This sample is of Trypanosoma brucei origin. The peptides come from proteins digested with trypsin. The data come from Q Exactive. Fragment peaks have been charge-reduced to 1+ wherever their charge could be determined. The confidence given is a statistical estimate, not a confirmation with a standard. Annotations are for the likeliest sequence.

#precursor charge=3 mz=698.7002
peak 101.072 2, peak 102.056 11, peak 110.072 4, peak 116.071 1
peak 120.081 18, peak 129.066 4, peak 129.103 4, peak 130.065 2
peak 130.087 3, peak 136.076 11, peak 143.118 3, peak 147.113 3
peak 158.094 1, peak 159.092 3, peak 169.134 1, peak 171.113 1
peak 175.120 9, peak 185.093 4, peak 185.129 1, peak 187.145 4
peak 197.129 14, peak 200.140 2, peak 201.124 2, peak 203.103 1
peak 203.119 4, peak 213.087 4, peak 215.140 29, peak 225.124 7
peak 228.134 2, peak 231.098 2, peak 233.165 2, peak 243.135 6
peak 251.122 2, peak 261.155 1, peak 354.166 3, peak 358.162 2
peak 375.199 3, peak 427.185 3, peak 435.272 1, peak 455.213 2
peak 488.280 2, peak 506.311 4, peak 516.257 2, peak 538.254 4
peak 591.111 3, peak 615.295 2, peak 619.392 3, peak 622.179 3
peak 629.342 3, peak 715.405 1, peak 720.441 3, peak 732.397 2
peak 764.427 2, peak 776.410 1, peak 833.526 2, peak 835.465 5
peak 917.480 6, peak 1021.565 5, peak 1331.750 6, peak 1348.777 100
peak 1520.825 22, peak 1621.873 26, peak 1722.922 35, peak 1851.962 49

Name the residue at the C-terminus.
Arginine, i.e. R.

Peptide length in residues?
18 residues in total.

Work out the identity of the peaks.
175.120 y1, 435.272 y3, 506.311 y4, 619.392 y5, 720.441 y6, 833.526 y7, 1348.777 y11, 1520.825 y13, 1621.873 y14, 1722.922 y15, 1851.962 y16, 243.135 b2, 158.094 y1-NH3, 1331.750 y11-NH3, 917.480 y16-H2O++, 225.124 b2-H2O, 354.166 b3-H2O, 455.213 b4-H2O, 102.056 a1, 215.140 a2, 185.093 int. DP-CO, 185.129 int. LA, 203.103 int. TT, 213.087 int. DP, 231.098 int. ET, 516.257 int. DPFR, 629.342 int. PFRDL, 120.081 immonium F

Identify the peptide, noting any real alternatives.
- EIETTGDPFRDLTLAFIR	0.99

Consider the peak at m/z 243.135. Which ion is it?
The peak at m/z 243.135 comes from b2, that is, the first 2 residues (EI), charge 1+.

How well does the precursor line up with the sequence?
The mass error is -0.3 ppm, as the calculated m/z is 698.7004.

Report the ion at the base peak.
The peak at m/z 1348.777 comes from y11, that is, the last 11 residues (PFRDLTLAFIR), charge 1+.

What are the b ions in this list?
b2.